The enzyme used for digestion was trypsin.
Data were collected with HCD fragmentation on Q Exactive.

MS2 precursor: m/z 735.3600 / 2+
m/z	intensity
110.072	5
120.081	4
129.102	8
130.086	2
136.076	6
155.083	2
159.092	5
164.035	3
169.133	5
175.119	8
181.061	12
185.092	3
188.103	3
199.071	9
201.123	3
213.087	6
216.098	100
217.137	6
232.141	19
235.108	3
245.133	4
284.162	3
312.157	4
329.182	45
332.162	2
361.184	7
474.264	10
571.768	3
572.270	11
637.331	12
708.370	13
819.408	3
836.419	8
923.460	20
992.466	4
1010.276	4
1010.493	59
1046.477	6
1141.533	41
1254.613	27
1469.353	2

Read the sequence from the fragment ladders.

The neutral mass calculated from the precursor m/z 735.3600 and charge 2+ is 1468.705 Da.

Take water plus a proton (19.018) as the start and read the y series from the C-terminus:
y1 175.119: +156.101 = R
y2 232.141: +57.022 = G
y3 361.184: +129.043 = E
y4 474.264: +113.080 = L/I
y5 637.331: +163.067 = Y
y6 708.370: +71.039 = A
y7 836.419: +128.049 = Q
y8 923.460: +87.041 = S
y9 1010.493: +87.033 = S
y10 1141.533: +131.040 = M
y11 1254.613: +113.080 = L/I
Going from the last y ion to the whole peptide (MH+): 215.10 = a mass that would fit N + T, or Q + S

b series, N-terminal end first, starting from the mass of a proton (1.007):
b2 216.098: +215.091 = a mass that would fit N + T, or Q + S
b3 329.182: +113.084 = L/I

Putting the steps together: <gap 215.091>LMSSQAYLEGR. This is not a full sequence. Mass does not tell L from I, so L stands for either.

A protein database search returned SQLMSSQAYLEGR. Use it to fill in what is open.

SQ weighs 215.091, for the gap of 215.091.
Total: 1468.698 Da calculated, 1468.705 Da from the precursor.

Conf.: near certain
Annotated peaks:
mz,ion
136.076,imm. Y
175.119,y1
188.103,a2
199.071,b2-NH3
216.098,b2
217.137,internal LM-CO
232.141,y2
235.108,internal AY
245.133,internal LM
312.157,b3-NH3
329.182,b3
332.162,internal LMS
361.184,y3
474.264,y4
637.331,y5
708.370,y6
819.408,y7-NH3
836.419,y7
923.460,y8
1010.493,y9
1141.533,y10
1254.613,y11